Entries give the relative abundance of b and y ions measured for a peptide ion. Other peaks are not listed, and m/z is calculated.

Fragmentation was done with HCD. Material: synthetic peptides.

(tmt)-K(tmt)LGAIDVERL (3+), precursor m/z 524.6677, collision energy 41
> 132.10 : 0.02 y1
> 288.20 : 0.13 y2
> 294.22 : 0.14 b1^2+
> 350.76 : 0.05 b2^2+
> 379.27 : 0.14 b3^2+
> 414.79 : 0.24 b4^2+
> 417.25 : 0.02 y3
> 471.33 : 0.10 b5^2+
> 516.31 : 0.27 y4
> 528.84 : 1.00 b6^2+
> 578.38 : 0.07 b7^2+
> 587.43 : 0.03 b1
> 631.34 : 0.07 y5
> 642.90 : 0.07 b8^2+
> 744.43 : 0.03 y6
> 757.53 : 0.02 b3
> 815.46 : 0.01 y7
> 828.57 : 0.02 b4
> 872.48 : 0.09 y8
> 985.57 : 0.04 y9
> 1056.68 : 0.02 b6

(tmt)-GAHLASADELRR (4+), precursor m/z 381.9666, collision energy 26
> 175.12 : 0.08 y1
> 222.66 : 0.23 y3^2+
> 248.15 : 0.37 b3^2+
> 287.18 : 0.25 y4^2+
> 304.69 : 0.12 b4^2+
> 340.21 : 0.08 b5^2+
> 344.19 : 0.02 y9^3+
> 344.69 : 0.02 y5^2+
> 358.23 : 0.30 b2
> 380.21 : 0.04 y6^2+
> 383.72 : 0.04 b6^2+
> 389.88 : 0.03 y10^3+
> 423.73 : 0.37 y7^2+
> 444.30 : 0.01 y3
> 450.92 : 0.01 b11^3+
> 459.24 : 1.00 y8^2+
> 476.76 : 0.13 b8^2+
> 495.29 : 0.52 b3
> 515.79 : 0.43 y9^2+
> 541.28 : 0.03 b9^2+
> 573.35 : 0.01 y4
> 608.37 : 0.02 b4

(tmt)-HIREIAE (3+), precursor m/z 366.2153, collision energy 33
> 148.06 : 0.30 y1
> 184.12 : 0.04 b1^2+
> 219.10 : 0.04 y2
> 318.71 : 0.22 b3^2+
> 367.23 : 0.06 b1
> 383.23 : 1.00 b4^2+
> 439.77 : 0.46 b5^2+
> 475.29 : 0.14 b6^2+
> 480.31 : 0.02 b2
> 765.46 : 0.03 b4
> 878.54 : 0.02 b5

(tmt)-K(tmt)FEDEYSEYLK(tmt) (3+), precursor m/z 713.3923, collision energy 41
> 294.22 : 0.09 b1^2+
> 367.75 : 0.05 b2^2+
> 376.28 : 0.51 y1
> 432.27 : 0.11 b3^2+
> 489.36 : 0.30 y2
> 489.79 : 1.00 b4^2+
> 554.31 : 0.41 b5^2+
> 587.43 : 0.10 b1
> 635.84 : 0.17 b6^2+
> 652.42 : 0.24 y3
> 679.36 : 0.16 b7^2+
> 734.50 : 0.03 b2
> 743.88 : 0.14 b8^2+
> 781.47 : 0.09 y4
> 825.41 : 0.03 b9^2+
> 863.54 : 0.03 b3
> 868.50 : 0.15 y5
> 978.57 : 0.21 b4
> 1031.56 : 0.04 y6
> 1107.61 : 0.09 b5
> 1160.60 : 0.04 y7
> 1270.67 : 0.03 b6
> 1275.63 : 0.02 y8
> 1357.70 : 0.03 b7
> 1404.67 : 0.01 y9
> 1486.75 : 0.04 b8
> 1551.74 : 0.02 y10

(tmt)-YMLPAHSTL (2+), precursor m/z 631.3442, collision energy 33
> 233.15 : 0.02 y2
> 320.18 : 0.02 y3
> 393.23 : 0.05 b1
> 457.24 : 0.09 y4
> 471.76 : 0.43 b6^2+
> 515.27 : 0.42 b7^2+
> 524.27 : 0.16 b2
> 565.80 : 0.09 b8^2+
> 625.33 : 0.05 y6
> 637.36 : 0.49 b3
> 734.41 : 0.07 b4
> 805.45 : 1.00 b5
> 942.51 : 0.05 b6